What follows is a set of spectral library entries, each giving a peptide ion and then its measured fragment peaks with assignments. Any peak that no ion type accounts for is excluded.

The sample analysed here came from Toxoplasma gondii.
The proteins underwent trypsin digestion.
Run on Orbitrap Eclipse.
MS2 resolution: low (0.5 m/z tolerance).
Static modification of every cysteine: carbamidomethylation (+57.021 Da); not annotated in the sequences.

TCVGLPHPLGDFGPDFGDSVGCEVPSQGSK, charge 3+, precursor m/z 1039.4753
-----
  m/z=262.05, I=131, annotation=b2
  m/z=418.21, I=94, annotation=b4
  m/z=506.28, I=78, annotation=y5
  m/z=531.29, I=45, annotation=b5
  m/z=585.39, I=65, annotation=y6-H2O
  m/z=603.38, I=999, annotation=y6
  m/z=604.35, I=261, annotation=y6 isotope
  m/z=702.48, I=169, annotation=y7
  m/z=703.51, I=70, annotation=y7 isotope
  m/z=782.70, I=100, annotation=b15 2+
  m/z=831.56, I=90, annotation=y8
  m/z=985.71, I=118, annotation=y19 2+ or b19 2+
  m/z=991.56, I=128, annotation=y9
  m/z=992.56, I=63, annotation=y9 isotope
  m/z=1033.59, I=130, annotation=precursor-H2O 3+
  m/z=1048.61, I=429, annotation=y10
  m/z=1049.59, I=195, annotation=y10 isotope
  m/z=1147.69, I=193, annotation=y11 or b11
  m/z=1234.72, I=83, annotation=y12
  m/z=1235.75, I=50, annotation=y12 isotope
  m/z=1294.66, I=57, annotation=b12
  m/z=1351.78, I=123, annotation=b13
  m/z=1352.85, I=120, annotation=b13 isotope
  m/z=1406.68, I=87, annotation=y14
  m/z=1563.78, I=80, annotation=b15
  m/z=1564.96, I=47, annotation=b15 isotope
-----
Est. probability: 99%